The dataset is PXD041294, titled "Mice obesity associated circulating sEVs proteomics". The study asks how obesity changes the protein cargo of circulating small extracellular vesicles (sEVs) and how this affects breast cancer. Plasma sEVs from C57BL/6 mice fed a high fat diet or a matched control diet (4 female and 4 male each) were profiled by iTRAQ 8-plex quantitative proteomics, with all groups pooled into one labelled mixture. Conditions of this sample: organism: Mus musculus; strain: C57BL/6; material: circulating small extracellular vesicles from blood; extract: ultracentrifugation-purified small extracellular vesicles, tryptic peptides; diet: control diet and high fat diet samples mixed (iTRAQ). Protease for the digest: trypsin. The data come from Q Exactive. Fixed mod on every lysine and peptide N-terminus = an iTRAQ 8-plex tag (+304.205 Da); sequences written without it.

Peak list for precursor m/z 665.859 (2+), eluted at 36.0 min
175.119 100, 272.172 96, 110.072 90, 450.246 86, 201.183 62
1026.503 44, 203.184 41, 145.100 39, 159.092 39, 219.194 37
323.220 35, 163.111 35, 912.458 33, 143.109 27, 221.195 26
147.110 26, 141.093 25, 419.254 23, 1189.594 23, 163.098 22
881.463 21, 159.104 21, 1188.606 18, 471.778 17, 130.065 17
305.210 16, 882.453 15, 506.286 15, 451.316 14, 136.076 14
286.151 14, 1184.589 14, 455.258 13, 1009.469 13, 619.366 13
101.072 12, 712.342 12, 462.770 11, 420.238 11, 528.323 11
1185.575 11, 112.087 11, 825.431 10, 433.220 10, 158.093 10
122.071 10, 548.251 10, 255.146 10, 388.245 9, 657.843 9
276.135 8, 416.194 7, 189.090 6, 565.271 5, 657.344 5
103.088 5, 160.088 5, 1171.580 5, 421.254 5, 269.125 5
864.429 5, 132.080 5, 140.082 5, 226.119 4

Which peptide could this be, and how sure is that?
{"NSLFDFQR": "near certain"}

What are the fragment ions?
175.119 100 [y1+], 272.172 96 [unknown], 110.072 90 [unknown], 450.246 86 [y3+], 201.183 62 [unknown]
1026.503 44 [unknown], 203.184 41 [unknown], 145.100 39 [unknown], 159.092 39 [unknown], 219.194 37 [unknown]
323.220 35 [unknown], 163.111 35 [unknown], 912.458 33 [y7+], 143.109 27 [unknown], 221.195 26 [unknown]
147.110 26 [unknown], 141.093 25 [unknown], 419.254 23 [b1+], 1189.594 23 [unknown], 163.098 22 [unknown]
881.463 21 [b5+], 159.104 21 [unknown], 1188.606 18 [unknown], 471.778 17 [unknown], 130.065 17 [unknown]
305.210 16 [whole tag], 882.453 15 [unknown], 506.286 15 [b2+], 451.316 14 [unknown], 136.076 14 [unknown]
286.151 14 [y2-NH3+], 1184.589 14 [unknown], 455.258 13 [unknown], 1009.469 13 [unknown], 619.366 13 [b3+]
101.072 12 [imm Q], 712.342 12 [y5+], 462.770 11 [unknown], 420.238 11 [unknown], 528.323 11 [unknown]
1185.575 11 [unknown], 112.087 11 [imm R-NH3], 825.431 10 [y6+], 433.220 10 [y3-NH3+], 158.093 10 [y1-NH3+]
122.071 10 [unknown], 548.251 10 [y4-NH3+], 255.146 10 [unknown], 388.245 9 [unknown], 657.843 9 [precursor-NH3++ iso1]
276.135 8 [unknown], 416.194 7 [unknown], 189.090 6 [unknown], 565.271 5 [y4+], 657.344 5 [precursor-NH3++]
103.088 5 [unknown], 160.088 5 [unknown], 1171.580 5 [unknown], 421.254 5 [unknown], 269.125 5 [unknown]
864.429 5 [b5-NH3+], 132.080 5 [unknown], 140.082 5 [unknown], 226.119 4 [unknown]